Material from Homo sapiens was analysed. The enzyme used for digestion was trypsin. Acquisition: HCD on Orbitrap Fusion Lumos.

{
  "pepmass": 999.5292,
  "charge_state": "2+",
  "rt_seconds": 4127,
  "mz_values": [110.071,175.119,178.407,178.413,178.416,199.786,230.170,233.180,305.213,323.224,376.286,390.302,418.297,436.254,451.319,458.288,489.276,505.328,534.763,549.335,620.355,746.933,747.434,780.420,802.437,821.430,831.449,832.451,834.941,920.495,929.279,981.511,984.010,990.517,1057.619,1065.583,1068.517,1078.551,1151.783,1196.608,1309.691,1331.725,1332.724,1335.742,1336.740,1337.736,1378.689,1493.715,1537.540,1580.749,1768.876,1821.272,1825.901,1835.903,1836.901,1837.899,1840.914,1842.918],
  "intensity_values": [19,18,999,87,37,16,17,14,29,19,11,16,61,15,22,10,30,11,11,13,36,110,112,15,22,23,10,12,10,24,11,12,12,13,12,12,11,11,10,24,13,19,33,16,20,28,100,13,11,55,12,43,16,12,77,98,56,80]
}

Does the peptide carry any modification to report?
Yes, as follows: a TMTpro tag on the N-terminus.

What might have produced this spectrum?
[TMTpro]-LSDGSGVFEIAEASGVR, 99%

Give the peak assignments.
175.12 [y(1)], 305.21 [intact tag], 390.30 [a(1)], 418.30 [b(1)], 489.28 [y(5)], 505.33 [b(2)], 620.36 [b(3)], 802.44 [y(8)], 821.43 [b(6)], 920.50 [b(7)], 990.52 [parent-H2O^2+], 1078.55 [y(10)], 1196.61 [b(9)], 1309.69 [b(10)], 1378.69 [y(14)], 1493.72 [y(15)], 1580.75 [y(16)]

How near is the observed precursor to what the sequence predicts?
Calculation gives m/z 999.5268, hence an error of +2.4 ppm.

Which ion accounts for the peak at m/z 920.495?
The peak at m/z 920.495 is assigned to b(7), which represents the first 7 residues (LSDGSGV), charge 1+.